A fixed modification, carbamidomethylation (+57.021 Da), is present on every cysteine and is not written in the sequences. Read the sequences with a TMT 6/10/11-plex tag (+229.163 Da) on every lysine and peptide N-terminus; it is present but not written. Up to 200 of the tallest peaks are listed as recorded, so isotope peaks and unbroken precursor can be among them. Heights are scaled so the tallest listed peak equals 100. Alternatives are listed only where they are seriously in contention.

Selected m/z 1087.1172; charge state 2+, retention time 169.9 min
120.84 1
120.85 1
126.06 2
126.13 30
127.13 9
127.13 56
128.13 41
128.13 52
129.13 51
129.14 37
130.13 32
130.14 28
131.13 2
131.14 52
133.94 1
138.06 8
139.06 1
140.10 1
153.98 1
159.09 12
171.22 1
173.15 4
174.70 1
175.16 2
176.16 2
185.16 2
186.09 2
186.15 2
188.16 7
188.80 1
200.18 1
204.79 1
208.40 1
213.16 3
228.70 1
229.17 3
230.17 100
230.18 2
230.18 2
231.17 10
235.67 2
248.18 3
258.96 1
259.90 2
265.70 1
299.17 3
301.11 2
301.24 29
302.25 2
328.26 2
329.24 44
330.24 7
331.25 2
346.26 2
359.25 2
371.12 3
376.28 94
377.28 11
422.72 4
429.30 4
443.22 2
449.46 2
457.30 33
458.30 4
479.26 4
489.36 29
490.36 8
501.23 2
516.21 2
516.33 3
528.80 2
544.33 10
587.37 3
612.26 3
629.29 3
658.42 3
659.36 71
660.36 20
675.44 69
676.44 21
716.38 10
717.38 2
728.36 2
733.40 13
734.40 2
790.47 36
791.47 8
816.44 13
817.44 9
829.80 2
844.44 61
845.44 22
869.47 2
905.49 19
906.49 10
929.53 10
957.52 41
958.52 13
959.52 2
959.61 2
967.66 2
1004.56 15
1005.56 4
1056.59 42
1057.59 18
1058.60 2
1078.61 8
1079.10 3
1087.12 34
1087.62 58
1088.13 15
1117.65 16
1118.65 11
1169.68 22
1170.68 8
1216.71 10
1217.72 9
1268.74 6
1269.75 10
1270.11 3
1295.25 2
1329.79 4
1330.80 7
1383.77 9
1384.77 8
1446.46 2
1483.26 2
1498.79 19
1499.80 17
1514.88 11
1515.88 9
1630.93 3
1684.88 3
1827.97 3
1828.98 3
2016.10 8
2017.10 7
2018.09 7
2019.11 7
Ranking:
1. VQSDGQIVLVDDWIK - firm, 99%
Mods: only the fixed ones
Theoretical neutral mass: 2172.2196 Da
Mass error: +0.1 ppm
Bond coverage: 14 of 14
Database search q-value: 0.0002
Taxon: Homo sapiens
Observed mass: 2172.220 Da
Identified fragments: tag reporter 126.13 | tag reporter 127.13 | tag reporter 127.13 | tag reporter 128.13 | tag reporter 128.13 | tag reporter 129.13 | tag reporter 129.14 | tag reporter 130.13 | tag reporter 130.14 | tag reporter 131.13 | tag reporter 131.14 | imm W 159.09 | IV-CO internal 185.16 | GQ internal 186.09 | IV internal 213.16 | cleaved tag 230.17 | cleaved tag iso1 231.17 | GQI internal 299.17 | DGQ internal 301.11 | a1 301.24 | a1 iso1 302.25 | b1 329.24 | b1 iso1 330.24 | y1-NH3 359.25 | y1 376.28 | y1 iso1 377.28 | a2 429.30 | LVDD internal 443.22 | b2 457.30 | b2 iso1 458.30 | y2 489.36 | y2 iso1 490.36 | VDDW internal 516.21 | a3 516.33 | b3 544.33 | b4 659.36 | b4 iso1 660.36 | y3 675.44 | y3 iso1 676.44 | b5 716.38 | b5 iso1 717.38 | y4 790.47 | y4 iso1 791.47 | a6 816.44 | a6 iso1 817.44 | b6 844.44 | b6 iso1 845.44 | y5 905.49 | y5 iso1 906.49 | a7 929.53 | b7 957.52 | b7 iso1 958.52 | y6 1004.56 | y6 iso1 1005.56 | b8 1056.59 | b8 iso1 1057.59 | b8 iso2 1058.60 | precursor-NH3^2 1078.61 | precursor^2 1087.12 | precursor^2 iso1 1087.62 | precursor^2 iso2 1088.13 | y7 1117.65 | y7 iso1 1118.65 | b9 1169.68 | b9 iso1 1170.68 | y8 1216.71 | y8 iso1 1217.72 | b10 1268.74 | b10 iso1 1269.75 | y9 1329.79 | b11 1383.77 | b11 iso1 1384.77 | b12 1498.79 | b12 iso1 1499.80 | y11 1514.88 | y11 iso1 1515.88 | b13 1684.88 | y14-NH3 1827.97 | y14-NH3 iso1 1828.98

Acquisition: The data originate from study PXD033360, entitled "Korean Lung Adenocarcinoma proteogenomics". The sample material stems from Homo sapiens. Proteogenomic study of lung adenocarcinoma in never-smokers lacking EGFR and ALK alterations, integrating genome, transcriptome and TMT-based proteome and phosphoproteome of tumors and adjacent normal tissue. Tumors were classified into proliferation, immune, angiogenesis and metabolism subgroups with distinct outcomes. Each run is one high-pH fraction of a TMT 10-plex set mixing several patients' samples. Sample conditions: material: lung tissue; clinical group: never-smoker lung adenocarcinoma without EGFR or ALK alteration; extract: tryptic peptides, high-pH reversed-phase fraction, global proteome; fraction: 16. Proteins were cut into peptides with trypsin. MS/MS on Q Exactive, fragmentation by HCD.